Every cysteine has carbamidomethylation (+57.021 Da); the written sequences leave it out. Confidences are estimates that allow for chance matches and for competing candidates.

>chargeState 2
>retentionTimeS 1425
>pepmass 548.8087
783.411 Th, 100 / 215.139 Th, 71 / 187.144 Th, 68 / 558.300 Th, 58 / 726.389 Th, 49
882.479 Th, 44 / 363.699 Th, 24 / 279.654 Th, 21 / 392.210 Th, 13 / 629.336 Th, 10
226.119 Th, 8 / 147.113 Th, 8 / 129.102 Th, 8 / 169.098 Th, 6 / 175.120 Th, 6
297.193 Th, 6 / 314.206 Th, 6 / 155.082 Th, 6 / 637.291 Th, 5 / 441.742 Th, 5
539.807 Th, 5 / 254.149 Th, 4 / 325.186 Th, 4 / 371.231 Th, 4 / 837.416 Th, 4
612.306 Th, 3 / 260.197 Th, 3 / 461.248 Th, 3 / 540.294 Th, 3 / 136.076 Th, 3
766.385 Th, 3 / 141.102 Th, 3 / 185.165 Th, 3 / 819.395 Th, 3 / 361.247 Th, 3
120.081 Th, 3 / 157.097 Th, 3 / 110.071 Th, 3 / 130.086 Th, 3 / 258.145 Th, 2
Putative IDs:
* TLVGPAPSAGAR (prob. 0.99)
Formula: C47H81N15O15 | Precursor mass error: -0.7 ppm | Residues whose order the peaks leave open: T1-L2, S8-A11
What each peak is: 129.102 (internal VG-CO) | 141.102 (internal PA-CO) | 155.082 (internal GP) | 157.097 (internal VG) | 169.098 (internal PA) | 175.120 (y1) | 187.144 (a2) | 215.139 (b2) | 226.119 (internal GPA) | 254.149 (internal VGP) | 279.654 (y6 2+) | 314.206 (b3) | 325.186 (internal VGPA) | 363.699 (y8 2+) | 371.231 (b4) | 392.210 (y9 2+) | 441.742 (y10 2+) | 461.248 (y5) | 539.807 (precursor-H2O 2+) | 540.294 (precursor-NH3 2+) | 558.300 (y6) | 612.306 (y7-NH3) | 629.336 (y7) | 726.389 (y8) | 766.385 (y9-NH3) | 783.411 (y9) | 882.479 (y10)

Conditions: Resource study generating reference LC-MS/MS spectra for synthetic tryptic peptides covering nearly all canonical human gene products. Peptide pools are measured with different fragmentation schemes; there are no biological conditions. Method used for fragmentation: HCD. The sample consists of synthetic peptides.